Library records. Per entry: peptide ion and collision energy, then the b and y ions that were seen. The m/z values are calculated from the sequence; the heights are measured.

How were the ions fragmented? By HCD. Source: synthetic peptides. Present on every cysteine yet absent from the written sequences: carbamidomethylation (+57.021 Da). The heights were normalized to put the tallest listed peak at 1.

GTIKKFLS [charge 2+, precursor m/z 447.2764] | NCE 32
106.050 ... 0.320 = y1+
159.076 ... 0.390 = b2+
219.134 ... 0.240 = y2+
311.700 ... 0.040 = y5++
338.213 ... 0.110 = b6++
368.242 ... 0.310 = y6++
394.755 ... 0.380 = b7++
400.255 ... 0.040 = b4+
418.766 ... 0.240 = y7++
494.297 ... 0.450 = y4+
528.350 ... 0.200 = b5+
622.392 ... 1.000 = y5+
675.419 ... 0.520 = b6+
735.476 ... 0.270 = y6+
788.503 ... 0.040 = b7+

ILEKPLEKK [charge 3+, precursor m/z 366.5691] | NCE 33
147.113 ... 0.250 = y1+
227.175 ... 0.045 = b2+
275.208 ... 0.341 = y2+
307.697 ... 0.091 = y5++
371.745 ... 0.136 = y6++
404.250 ... 0.159 = y3+
436.266 ... 0.023 = y7++
492.808 ... 0.136 = y8++
517.334 ... 0.114 = y4+
614.387 ... 1.000 = y5+
742.482 ... 0.182 = y6+
871.525 ... 0.068 = y7+

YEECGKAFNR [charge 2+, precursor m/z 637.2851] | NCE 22
175.119 ... 0.120 = y1+
293.113 ... 0.370 = b2+
422.156 ... 0.080 = b3+
426.711 ... 0.150 = y7++
436.230 ... 0.130 = y3+
491.232 ... 1.000 = y8++
507.267 ... 0.300 = y4+
555.753 ... 0.250 = y9++
582.186 ... 0.080 = b4+
692.384 ... 0.290 = y6+
767.303 ... 0.110 = b6+
838.340 ... 0.090 = b7+
852.414 ... 0.240 = y7+
981.457 ... 0.350 = y8+
1099.451 ... 0.070 = b9+

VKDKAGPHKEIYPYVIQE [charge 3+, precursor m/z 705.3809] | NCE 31
148.060 ... 0.290 = y1+
228.171 ... 0.075 = b2+
276.119 ... 0.624 = y2+
343.198 ... 0.075 = b3+
389.203 ... 0.172 = y3+
471.293 ... 0.032 = b4+
481.283 ... 0.011 = b9++
488.271 ... 0.011 = y4+
542.330 ... 0.054 = b5+
545.804 ... 0.021 = b10++
599.351 ... 0.043 = b6+
602.346 ... 0.075 = b11++
683.878 ... 0.237 = b12++
732.404 ... 0.097 = b13++
748.388 ... 0.021 = y6+
813.936 ... 0.538 = b14++
833.463 ... 0.054 = b8+
863.470 ... 1.000 = b15++
920.012 ... 0.269 = b16++
961.558 ... 0.021 = b9+
984.041 ... 0.021 = b17++
1090.600 ... 0.011 = b10+
1203.684 ... 0.043 = b11+
1366.748 ... 0.108 = b12+

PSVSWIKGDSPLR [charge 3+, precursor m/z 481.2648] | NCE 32
175.119 ... 0.120 = y1+
185.092 ... 0.190 = b2+
284.160 ... 0.050 = b3+
371.193 ... 0.080 = b4+
385.256 ... 0.080 = y3+
386.719 ... 0.220 = y7++
443.261 ... 0.070 = y8++
472.288 ... 0.540 = y4+
485.753 ... 0.010 = b9++
529.269 ... 0.090 = b10++
536.301 ... 0.110 = y9++
557.272 ... 0.090 = b5+
579.817 ... 0.370 = y10++
587.315 ... 0.100 = y5+
629.351 ... 0.210 = y11++
644.336 ... 1.000 = y6+
670.356 ... 0.020 = b6+
672.867 ... 0.660 = y12++
772.431 ... 0.660 = y7+
885.515 ... 0.220 = y8+
1071.595 ... 0.040 = y9+
1158.627 ... 0.080 = y10+

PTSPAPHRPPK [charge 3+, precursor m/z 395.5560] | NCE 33
147.113 ... 0.020 = y1+
171.113 ... 0.270 = y3++
199.108 ... 0.090 = b2+
244.166 ... 0.080 = y2+
286.140 ... 0.080 = b3+
317.693 ... 0.200 = y5++
341.218 ... 0.250 = y3+
366.219 ... 1.000 = y6++
383.193 ... 0.030 = b4+
401.738 ... 0.120 = y7++
450.264 ... 0.300 = y8++
454.230 ... 0.060 = b5+
493.780 ... 0.160 = y9++
497.319 ... 0.190 = y4+
544.304 ... 0.080 = y10++
634.378 ... 0.260 = y5+
731.431 ... 0.770 = y6+
802.468 ... 0.170 = y7+
899.521 ... 0.150 = y8+

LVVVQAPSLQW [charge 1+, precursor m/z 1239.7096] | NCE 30
205.097 ... 0.020 = y1+
213.160 ... 0.240 = b2+
312.228 ... 0.340 = b3+
333.156 ... 0.230 = y2+
411.297 ... 0.120 = b4+
446.240 ... 0.050 = y3+
539.355 ... 0.090 = b5+
610.392 ... 0.320 = b6+
630.325 ... 1.000 = y5+
701.362 ... 0.310 = y6+
907.561 ... 0.030 = b9+
1035.620 ... 0.020 = b10+

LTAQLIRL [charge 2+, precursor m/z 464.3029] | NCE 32
132.102 ... 0.030 = y1+
215.139 ... 0.190 = b2+
288.203 ... 0.130 = y2+
321.719 ... 0.020 = y5++
401.287 ... 0.190 = y3+
414.235 ... 0.040 = b4+
514.371 ... 0.400 = y4+
527.319 ... 0.010 = b5+
642.430 ... 0.370 = y5+
713.467 ... 1.000 = y6+
796.504 ... 0.040 = b7+
814.515 ... 0.500 = y7+

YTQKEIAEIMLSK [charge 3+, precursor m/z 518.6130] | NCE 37
147.113 ... 0.359 = y1+
234.145 ... 1.000 = y2+
265.118 ... 0.205 = b2+
347.229 ... 0.667 = y3+
393.177 ... 0.077 = b3+
478.269 ... 0.820 = y4+
521.272 ... 0.103 = b4+
581.331 ... 0.077 = y10++
591.353 ... 0.436 = y5+
650.314 ... 0.461 = b5+
720.396 ... 0.359 = y6+
763.398 ... 0.154 = b6+
791.433 ... 0.461 = y7+
834.436 ... 0.077 = b7+
904.517 ... 0.154 = y8+
963.478 ... 0.051 = b8+
1033.560 ... 0.154 = y9+
1161.655 ... 0.026 = y10+

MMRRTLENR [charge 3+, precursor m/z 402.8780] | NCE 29
175.119 ... 1.000 = y1+
288.149 ... 0.385 = b4++
289.162 ... 1.000 = y2+
316.672 ... 0.077 = y5++
338.673 ... 0.154 = b5++
394.722 ... 0.192 = y6++
395.215 ... 0.269 = b6++
418.204 ... 0.654 = y3+
459.736 ... 1.000 = b7++
516.758 ... 0.692 = b8++
531.289 ... 0.461 = y4+
538.293 ... 0.077 = y8++
632.336 ... 0.346 = y5+

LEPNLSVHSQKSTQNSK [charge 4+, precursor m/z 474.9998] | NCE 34
147.113 ... 0.610 = y1+
234.145 ... 0.260 = y2+
243.134 ... 0.820 = b2+
348.188 ... 0.280 = y3+
382.195 ... 0.080 = y10+++
444.229 ... 0.140 = y12+++
454.230 ... 0.080 = b4+
474.584 ... 0.100 = b13+++
476.246 ... 0.150 = y4+
489.256 ... 0.090 = b9++
504.259 ... 0.210 = y9++
552.288 ... 0.720 = y15+++
553.285 ... 0.130 = b10++
555.285 ... 0.110 = b15+++
572.789 ... 0.740 = y10++
577.294 ... 0.290 = y5+
584.295 ... 0.100 = b16+++
622.323 ... 0.230 = y11++
664.326 ... 0.530 = y6+
665.839 ... 0.780 = y12++
722.381 ... 0.590 = y13++
775.402 ... 0.070 = b14++
779.403 ... 1.000 = y14++
792.421 ... 0.310 = y7+
920.480 ... 0.100 = y8+
1007.512 ... 0.310 = y9+
1144.571 ... 0.180 = y10+
1330.671 ... 0.070 = y12+

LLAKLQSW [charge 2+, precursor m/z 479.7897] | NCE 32
205.097 ... 0.490 = y1+
227.175 ... 0.360 = b2+
292.129 ... 0.300 = y2+
420.188 ... 0.080 = y3+
426.307 ... 0.120 = b4+
539.392 ... 0.080 = b5+
661.367 ... 0.160 = y5+
667.450 ... 0.080 = b6+
732.404 ... 1.000 = y6+
845.488 ... 0.330 = y7+